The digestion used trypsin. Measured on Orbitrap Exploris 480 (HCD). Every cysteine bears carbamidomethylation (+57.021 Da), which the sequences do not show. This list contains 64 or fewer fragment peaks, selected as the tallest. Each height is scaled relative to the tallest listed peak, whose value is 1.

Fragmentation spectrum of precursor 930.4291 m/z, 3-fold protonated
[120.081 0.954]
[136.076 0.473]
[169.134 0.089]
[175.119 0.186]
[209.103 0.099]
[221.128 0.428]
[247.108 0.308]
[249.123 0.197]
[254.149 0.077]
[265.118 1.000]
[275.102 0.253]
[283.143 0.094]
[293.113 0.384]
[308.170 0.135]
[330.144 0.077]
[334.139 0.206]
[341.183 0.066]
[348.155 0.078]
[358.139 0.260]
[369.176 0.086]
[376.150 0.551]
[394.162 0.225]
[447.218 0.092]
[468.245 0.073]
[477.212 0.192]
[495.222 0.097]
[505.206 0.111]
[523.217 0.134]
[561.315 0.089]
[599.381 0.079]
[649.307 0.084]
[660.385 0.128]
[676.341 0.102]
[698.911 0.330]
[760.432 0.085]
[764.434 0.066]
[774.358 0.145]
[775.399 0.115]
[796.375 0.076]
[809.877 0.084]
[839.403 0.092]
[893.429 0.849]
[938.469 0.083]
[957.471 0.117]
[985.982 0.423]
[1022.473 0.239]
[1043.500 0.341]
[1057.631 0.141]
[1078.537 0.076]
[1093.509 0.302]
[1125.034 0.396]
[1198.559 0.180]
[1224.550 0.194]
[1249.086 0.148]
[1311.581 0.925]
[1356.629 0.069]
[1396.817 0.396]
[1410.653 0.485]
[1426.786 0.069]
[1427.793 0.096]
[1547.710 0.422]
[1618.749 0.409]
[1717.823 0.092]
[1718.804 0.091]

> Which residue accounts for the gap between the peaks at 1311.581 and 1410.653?
With a residue mass of 99.068, valine (V) matches the gap of 99.072.

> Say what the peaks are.
ion	m/z
y(1)	175.119
y(5)	649.307
y(6)	796.375
y(7)	893.429
y(7)^2+	447.218
y(8)	1022.473
y(9)	1093.509
y(10)	1224.550
y(11)	1311.581
y(12)	1410.653
y(13)	1547.710
y(13)^2+	774.358
y(14)	1618.749
y(14)^2+	809.877
y(15)	1717.823
y(17)^2+	957.471
y(18)^2+	985.982
y(19)^2+	1043.500
y(20)^2+	1125.034
y(21)^2+	1198.559
y(22)^2+	1249.086
b(2)	293.113
b(3)	394.162
b(2)-H2O	275.102
b(3)-H2O	376.150
b(4)-H2O	523.217
a(2)	265.118
internal AH	209.103
internal TF-CO	221.128
internal TF	249.123
internal GPV	254.149
internal VAH	308.170
internal DGPV	369.176
imm F	120.081
imm Y	136.076

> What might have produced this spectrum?
EYTFYDGPVVAHVSMAEPFCNSLR
Conf.: 0.99

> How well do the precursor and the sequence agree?
Theoretical m/z 930.4281; mass error +1.1 ppm.

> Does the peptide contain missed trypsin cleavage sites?
None present.

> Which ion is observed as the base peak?
The peak at m/z 265.118 is assigned to a(2), which represents the first 2 residues (EY), charge 1+, minus CO.